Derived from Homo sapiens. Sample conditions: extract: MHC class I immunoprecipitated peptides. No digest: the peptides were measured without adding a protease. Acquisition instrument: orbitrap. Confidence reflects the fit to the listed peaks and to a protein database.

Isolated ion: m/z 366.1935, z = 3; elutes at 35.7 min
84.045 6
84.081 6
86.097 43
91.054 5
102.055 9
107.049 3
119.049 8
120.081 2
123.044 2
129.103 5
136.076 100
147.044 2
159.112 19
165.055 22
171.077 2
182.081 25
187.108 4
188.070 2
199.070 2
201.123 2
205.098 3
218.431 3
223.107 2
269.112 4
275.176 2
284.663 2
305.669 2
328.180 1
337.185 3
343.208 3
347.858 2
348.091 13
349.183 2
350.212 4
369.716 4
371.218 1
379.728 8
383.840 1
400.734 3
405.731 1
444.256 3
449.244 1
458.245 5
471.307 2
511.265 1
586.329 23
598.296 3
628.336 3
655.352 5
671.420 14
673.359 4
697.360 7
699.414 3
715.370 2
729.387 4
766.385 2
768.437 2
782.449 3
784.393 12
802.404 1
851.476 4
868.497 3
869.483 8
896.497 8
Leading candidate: SVRKDIESY
Match probability: 99%
Modified residues: none | Monoisotopic mass: 1095.5560 Da | Mass error: +2.4 ppm | Explained intensity: 60% | Cleavages seen: 7 of 8 | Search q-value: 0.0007 | From protein: Golgi SNAP receptor complex member 1 (GOSR1, O95249) | Protein positions: 141-149 | Measured neutral mass: 1095.559 Da | Order taken from the database: S1-V2
Assigned peaks:
84.045 6 Imm-E-H2O
84.081 6 Imm-K-NH3
86.097 43 Imm-L/I
91.054 5 ?
102.055 9 Imm-E
107.049 3 ?
119.049 8 ?
120.081 2 ?
123.044 2 ?
129.103 5 ?
136.076 100 Imm-Y
147.044 2 ?
159.112 19 a2
165.055 22 ?
171.077 2 ?
182.081 25 y1
187.108 4 b2
188.070 2 ?
199.070 2 ?
201.123 2 ?
205.098 3 ?
218.431 3 ?
223.107 2 ?
269.112 4 y2
275.176 2 ?
284.663 2 b5-H2O++
305.669 2 ?
328.180 1 ?
337.185 3 ?
343.208 3 b3
347.858 2 ?
348.091 13 ?
349.183 2 ?
350.212 4 b6++
369.716 4 ?
371.218 1 ?
379.728 8 ?
383.840 1 ?
400.734 3 ?
405.731 1 b7-H2O++
444.256 3 ?
449.244 1 b8-H2O++
458.245 5 b8++
471.307 2 b4
511.265 1 ?
586.329 23 b5
598.296 3 ?
628.336 3 ?
655.352 5 ?
671.420 14 a6
673.359 4 ?
697.360 7 ?
699.414 3 b6
715.370 2 ?
729.387 4 ?
766.385 2 ?
768.437 2 ?
782.449 3 ?
784.393 12 ?
802.404 1 ?
851.476 4 ?
868.497 3 ?
869.483 8 ?
896.497 8 ?